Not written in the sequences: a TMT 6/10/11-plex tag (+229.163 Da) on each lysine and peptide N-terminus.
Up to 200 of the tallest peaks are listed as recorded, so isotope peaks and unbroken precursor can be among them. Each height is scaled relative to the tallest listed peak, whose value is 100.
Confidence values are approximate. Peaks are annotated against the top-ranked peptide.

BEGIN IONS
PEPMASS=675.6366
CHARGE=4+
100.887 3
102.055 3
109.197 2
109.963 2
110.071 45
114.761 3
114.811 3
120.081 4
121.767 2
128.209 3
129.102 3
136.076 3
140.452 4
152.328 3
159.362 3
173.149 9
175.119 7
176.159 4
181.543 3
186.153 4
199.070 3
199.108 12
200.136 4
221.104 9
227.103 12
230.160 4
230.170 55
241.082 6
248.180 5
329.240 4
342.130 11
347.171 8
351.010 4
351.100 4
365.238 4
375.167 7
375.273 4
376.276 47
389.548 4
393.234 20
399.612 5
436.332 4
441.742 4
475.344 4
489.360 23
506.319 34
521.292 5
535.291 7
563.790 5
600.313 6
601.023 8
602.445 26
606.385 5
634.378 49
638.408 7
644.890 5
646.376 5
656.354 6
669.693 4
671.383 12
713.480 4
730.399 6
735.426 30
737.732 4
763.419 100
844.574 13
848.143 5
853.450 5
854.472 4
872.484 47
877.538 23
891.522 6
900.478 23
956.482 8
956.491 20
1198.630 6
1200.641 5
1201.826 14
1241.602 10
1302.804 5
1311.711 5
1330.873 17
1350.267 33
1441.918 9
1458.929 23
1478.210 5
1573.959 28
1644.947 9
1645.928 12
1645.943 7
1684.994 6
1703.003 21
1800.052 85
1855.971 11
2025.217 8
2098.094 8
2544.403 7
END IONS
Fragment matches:
- y1 +K, 376.28
- y2 +L, 489.36
- y3 +L, 602.45
- y5 +IE, 844.57
- y6 +K, 1201.83
- y7 +E, 1330.87
- y8 +Q, 1458.93
- y9 +D, 1573.96
- y10 +E, 1703.00
- y11 +P, 1800.05
- y12^3 +H, 646.38
- b1 +Y, 393.23
- b2 +L, 506.32
- b3 +Q, 634.38
- b4 +E, 763.42
- b5 +H, 900.48
- b7^2 +PE, 563.79
- b8 +D, 1241.60
- b11 +QEK, 1855.97
- b13 +IE, 2098.09
- b14^3 +L, 737.73
- y4-H2O, 713.48
- y10-H2O, 1684.99
- y11-H2O^2, 891.52
- b5-H2O^2, 441.74
- a1, 365.24
- a3, 606.39
- a4, 735.43
- a5, 872.48
- prec-NH3^4, 671.38
- prec^2, 1350.27
- int. PE-CO, 199.11
- int. PE, 227.10
- int. PED, 342.13
- int. DQEK, 730.40
- int. PEDQEK, 956.49
- immonium E, 102.06
- immonium H, 110.07
- immonium Y, 136.08
- whole tag, 230.17
Possible sequences:
* YLQEHPEDQEKIELLK, 99%
PTMs: only the fixed ones; Mass error: +0.8 ppm; Share of listed intensity explained: 74%; Protein: Dedicator of cytokinesis 5 (DOCK5, A0A8C0Z341); Measured neutral mass: 2698.517 Da; Order taken from the database: I12-E13

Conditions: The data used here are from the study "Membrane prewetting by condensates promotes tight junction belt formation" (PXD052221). Biological source: Canis lupus familiaris. Experimental condition: strain: MDCK-II. The peptides come from proteins digested with trypsin. Acquired on Orbitrap Fusion Lumos.